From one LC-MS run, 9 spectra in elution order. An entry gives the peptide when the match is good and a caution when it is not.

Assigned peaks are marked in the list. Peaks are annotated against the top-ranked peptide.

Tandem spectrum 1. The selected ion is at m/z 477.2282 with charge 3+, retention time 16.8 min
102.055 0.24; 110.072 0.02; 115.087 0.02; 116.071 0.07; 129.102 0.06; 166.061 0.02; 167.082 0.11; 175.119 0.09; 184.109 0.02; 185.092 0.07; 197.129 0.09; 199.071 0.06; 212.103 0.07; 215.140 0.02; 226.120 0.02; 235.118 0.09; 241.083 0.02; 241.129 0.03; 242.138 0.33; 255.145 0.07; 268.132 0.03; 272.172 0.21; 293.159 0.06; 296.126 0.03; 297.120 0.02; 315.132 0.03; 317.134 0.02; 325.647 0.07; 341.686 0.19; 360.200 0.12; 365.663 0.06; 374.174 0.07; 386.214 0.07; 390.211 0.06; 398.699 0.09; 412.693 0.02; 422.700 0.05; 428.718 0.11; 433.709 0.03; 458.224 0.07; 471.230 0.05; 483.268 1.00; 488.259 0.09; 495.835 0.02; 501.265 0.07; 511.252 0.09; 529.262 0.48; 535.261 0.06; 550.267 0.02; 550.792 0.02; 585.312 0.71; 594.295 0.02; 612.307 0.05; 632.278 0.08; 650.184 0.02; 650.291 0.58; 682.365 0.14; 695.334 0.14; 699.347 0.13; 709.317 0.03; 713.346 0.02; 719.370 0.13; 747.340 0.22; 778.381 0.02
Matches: not identified
Some peaks fit a peptide that may have been co-isolated: TRYNDPPPQGAGR, 3+, precursor 476.90. Ions: y1 175.12, y4 360.20, y5 488.26, b4 535.26, y6 585.31, b5 650.29, y7 682.37, b6 747.34

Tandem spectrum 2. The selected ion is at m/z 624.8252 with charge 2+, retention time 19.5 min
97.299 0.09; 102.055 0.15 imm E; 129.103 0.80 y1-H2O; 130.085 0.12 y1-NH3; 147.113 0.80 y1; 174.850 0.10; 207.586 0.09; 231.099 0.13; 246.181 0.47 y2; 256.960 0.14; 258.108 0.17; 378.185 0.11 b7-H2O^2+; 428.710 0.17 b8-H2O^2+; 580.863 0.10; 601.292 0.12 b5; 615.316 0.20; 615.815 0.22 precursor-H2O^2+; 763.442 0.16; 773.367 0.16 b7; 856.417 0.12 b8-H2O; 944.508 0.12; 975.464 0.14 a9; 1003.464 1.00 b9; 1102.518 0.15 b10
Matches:
  RDVTETATEVK (very likely, 90%)
Theoretical neutral mass: 1247.6357 Da
Mass error: +0.1 ppm
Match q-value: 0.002
Order not shown by the fragments: R1-E5, T6-A7, T8-E9

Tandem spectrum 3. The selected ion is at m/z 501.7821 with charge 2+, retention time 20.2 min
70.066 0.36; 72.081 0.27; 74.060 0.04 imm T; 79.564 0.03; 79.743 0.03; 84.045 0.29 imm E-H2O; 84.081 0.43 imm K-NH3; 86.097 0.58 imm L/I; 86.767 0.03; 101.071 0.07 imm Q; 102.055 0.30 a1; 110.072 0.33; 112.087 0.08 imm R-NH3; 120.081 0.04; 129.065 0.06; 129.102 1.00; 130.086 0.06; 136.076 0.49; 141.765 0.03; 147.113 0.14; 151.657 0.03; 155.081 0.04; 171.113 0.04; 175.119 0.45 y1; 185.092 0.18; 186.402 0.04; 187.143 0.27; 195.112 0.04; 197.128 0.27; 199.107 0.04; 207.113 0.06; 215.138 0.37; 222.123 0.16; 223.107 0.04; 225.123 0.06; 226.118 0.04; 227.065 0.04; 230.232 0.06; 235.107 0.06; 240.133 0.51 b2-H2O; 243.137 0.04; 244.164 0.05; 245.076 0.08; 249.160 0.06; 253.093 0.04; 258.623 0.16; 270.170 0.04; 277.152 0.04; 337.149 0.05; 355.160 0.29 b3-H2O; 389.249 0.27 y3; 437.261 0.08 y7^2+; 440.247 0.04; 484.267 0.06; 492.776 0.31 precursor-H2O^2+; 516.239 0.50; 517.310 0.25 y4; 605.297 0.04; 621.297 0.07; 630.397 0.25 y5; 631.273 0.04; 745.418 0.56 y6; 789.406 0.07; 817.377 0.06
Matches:
  EKDLQTLR (very likely, 90%)
Theoretical neutral mass: 1001.5506 Da
Mass error: -0.9 ppm
Order not shown by the fragments: T6-L7

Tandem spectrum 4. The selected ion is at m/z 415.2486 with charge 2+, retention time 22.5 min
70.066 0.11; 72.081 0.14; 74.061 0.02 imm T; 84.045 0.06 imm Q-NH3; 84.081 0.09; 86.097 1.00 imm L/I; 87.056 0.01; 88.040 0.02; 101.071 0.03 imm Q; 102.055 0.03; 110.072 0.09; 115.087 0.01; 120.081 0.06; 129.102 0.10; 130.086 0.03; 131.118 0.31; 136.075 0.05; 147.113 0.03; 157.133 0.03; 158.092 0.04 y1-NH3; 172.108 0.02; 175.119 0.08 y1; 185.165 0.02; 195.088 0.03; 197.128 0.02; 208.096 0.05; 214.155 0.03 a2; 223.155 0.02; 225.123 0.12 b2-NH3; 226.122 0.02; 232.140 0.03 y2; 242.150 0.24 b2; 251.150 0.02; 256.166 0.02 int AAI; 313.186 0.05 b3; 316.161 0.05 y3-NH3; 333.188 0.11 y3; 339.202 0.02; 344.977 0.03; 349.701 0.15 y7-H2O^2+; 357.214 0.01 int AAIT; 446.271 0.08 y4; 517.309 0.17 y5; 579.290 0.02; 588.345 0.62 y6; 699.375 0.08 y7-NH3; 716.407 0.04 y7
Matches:
  LQAAITGR (near certain, 99%)
Theoretical neutral mass: 828.4818 Da
Mass error: +1.1 ppm
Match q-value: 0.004
Order not shown by the fragments: none

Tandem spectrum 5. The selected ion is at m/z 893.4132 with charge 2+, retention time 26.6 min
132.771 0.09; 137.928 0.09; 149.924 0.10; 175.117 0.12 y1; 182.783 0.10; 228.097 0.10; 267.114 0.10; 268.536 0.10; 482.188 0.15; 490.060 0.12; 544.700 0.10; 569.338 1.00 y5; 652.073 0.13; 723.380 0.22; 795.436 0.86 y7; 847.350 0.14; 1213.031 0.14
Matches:
  ESEATNNSSAPEPPLSR (toss-up, 60%)

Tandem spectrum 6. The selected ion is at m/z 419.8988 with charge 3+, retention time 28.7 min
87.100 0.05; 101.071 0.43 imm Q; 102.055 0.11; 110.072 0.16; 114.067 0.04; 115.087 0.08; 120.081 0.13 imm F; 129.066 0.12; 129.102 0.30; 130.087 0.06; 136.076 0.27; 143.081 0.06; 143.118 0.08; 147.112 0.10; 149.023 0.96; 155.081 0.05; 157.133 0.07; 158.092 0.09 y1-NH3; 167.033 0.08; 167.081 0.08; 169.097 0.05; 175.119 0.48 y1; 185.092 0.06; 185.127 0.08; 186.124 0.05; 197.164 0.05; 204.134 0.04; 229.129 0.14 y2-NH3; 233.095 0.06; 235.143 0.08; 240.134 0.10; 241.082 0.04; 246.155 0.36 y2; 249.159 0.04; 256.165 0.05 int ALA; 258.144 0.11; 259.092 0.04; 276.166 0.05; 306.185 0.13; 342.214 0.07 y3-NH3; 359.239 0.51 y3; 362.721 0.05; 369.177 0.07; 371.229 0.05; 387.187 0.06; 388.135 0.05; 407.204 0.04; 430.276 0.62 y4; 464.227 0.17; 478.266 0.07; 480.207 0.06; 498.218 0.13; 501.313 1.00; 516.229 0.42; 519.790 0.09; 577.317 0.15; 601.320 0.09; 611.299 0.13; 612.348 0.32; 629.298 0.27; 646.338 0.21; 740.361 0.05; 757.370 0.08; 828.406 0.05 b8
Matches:
  RAGFGPQNALAR (toss-up, 45%)
  AGAVLGC(cam)QRTPK (long shot, 10%)

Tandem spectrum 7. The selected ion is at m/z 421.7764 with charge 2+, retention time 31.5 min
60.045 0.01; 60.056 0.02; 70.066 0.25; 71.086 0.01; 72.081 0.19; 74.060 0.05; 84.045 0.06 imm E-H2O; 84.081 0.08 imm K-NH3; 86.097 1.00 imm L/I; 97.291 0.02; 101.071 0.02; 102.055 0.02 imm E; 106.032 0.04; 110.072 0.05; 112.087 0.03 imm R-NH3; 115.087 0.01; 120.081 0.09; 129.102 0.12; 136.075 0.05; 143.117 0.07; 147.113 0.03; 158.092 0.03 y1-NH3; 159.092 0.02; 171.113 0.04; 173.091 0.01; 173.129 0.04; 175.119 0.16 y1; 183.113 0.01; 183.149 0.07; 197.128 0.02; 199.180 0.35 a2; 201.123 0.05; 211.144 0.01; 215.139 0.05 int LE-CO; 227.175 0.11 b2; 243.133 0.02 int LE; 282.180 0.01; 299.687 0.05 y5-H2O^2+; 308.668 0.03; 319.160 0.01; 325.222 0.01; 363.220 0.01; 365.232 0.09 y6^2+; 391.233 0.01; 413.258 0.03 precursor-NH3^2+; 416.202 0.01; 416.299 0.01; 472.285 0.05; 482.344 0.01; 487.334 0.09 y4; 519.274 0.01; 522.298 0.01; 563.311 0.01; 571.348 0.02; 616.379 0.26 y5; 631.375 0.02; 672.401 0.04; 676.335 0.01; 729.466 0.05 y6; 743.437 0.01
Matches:
  ILEKLAR (toss-up, 40%)

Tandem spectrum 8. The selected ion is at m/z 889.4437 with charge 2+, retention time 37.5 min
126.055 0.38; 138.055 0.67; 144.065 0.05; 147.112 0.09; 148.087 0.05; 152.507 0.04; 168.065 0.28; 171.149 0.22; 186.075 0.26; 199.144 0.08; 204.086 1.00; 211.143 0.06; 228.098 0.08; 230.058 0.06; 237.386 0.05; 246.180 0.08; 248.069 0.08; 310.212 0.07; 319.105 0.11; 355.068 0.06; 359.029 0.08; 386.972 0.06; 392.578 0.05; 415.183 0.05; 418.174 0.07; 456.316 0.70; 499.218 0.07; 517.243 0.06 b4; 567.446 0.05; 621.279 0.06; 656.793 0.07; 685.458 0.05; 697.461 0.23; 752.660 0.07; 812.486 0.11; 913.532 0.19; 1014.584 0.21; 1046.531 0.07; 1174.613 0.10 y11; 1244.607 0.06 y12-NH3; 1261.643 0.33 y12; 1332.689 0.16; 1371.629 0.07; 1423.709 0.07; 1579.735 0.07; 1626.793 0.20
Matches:
  RSWSSLSRGGDSQQAR (toss-up, 45%)

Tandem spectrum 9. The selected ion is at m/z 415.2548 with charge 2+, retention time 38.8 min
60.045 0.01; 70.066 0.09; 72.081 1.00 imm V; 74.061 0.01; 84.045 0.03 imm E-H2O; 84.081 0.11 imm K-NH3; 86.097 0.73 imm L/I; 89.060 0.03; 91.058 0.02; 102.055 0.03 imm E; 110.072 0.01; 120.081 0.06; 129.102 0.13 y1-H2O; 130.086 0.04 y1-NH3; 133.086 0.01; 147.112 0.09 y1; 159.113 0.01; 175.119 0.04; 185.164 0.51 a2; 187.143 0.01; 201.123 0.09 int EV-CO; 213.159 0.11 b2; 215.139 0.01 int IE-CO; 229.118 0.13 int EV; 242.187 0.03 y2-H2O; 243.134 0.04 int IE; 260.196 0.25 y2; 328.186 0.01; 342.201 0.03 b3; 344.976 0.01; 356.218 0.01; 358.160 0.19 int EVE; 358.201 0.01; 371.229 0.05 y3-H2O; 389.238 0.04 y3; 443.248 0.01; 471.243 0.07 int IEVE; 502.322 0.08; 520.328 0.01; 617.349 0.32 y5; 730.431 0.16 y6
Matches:
  VIEVELK (very likely, 95%)
Theoretical neutral mass: 828.4957 Da
Mass error: -0.7 ppm
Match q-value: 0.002
Order not shown by the fragments: none

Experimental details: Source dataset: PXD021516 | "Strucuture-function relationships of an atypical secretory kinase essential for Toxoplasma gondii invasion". The sample analysed here came from Toxoplasma gondii GT1. Digestion of the proteins employed trypsin. Recorded on Q Exactive Plus.